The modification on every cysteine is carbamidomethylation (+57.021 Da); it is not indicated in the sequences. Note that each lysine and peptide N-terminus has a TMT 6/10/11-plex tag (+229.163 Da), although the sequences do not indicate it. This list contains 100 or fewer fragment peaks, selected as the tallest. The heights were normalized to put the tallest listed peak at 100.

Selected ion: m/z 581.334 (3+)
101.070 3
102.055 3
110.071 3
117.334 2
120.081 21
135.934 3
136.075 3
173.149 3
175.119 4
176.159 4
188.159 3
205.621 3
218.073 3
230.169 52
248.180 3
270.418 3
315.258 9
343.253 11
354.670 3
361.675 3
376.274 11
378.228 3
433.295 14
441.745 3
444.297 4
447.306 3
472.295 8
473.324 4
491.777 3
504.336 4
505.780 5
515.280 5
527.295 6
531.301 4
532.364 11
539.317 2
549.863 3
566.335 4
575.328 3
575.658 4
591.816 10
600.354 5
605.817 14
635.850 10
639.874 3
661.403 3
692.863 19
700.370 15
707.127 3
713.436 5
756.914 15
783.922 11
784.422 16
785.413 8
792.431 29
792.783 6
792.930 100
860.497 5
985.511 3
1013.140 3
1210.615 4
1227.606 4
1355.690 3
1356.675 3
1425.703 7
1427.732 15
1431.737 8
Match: LEQLFQAEVGK with a sodium ion in place of a proton (+21.982 Da) (unlocalised)
Certainty: 0.90
Protein: Desmoplakin spectrin-like domain-containing protein (LOC107050955, A0A8V0Y0I0)
Location: 569-579
Protein's organism: Gallus gallus
Observed mass: 1740.980 Da
Peak labels:
intact tag	230.169
immonium F	120.081
y10++	700.370
y2	433.295
y1	376.274
y3	532.364
b1	343.253
y9++	635.850
a1	315.258
b2	472.295
b3	600.354
b5	860.497
y7++	515.280
b4	713.436
b8	1210.615
a2	444.297
precursor-NH3+++	575.658
immonium E	102.055
y6++	441.745
precursor-H2O+++	575.328
immonium Q	101.070

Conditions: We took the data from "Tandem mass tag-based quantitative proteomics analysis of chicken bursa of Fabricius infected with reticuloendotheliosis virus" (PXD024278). Material from Gallus gallus was analysed. Sample conditions: strain: specific-pathogen-free chicken; material: bursa of Fabricius; fraction: 5. Digestion: trypsin. Fragment spectra were generated by HCD and measured on Q Exactive Plus.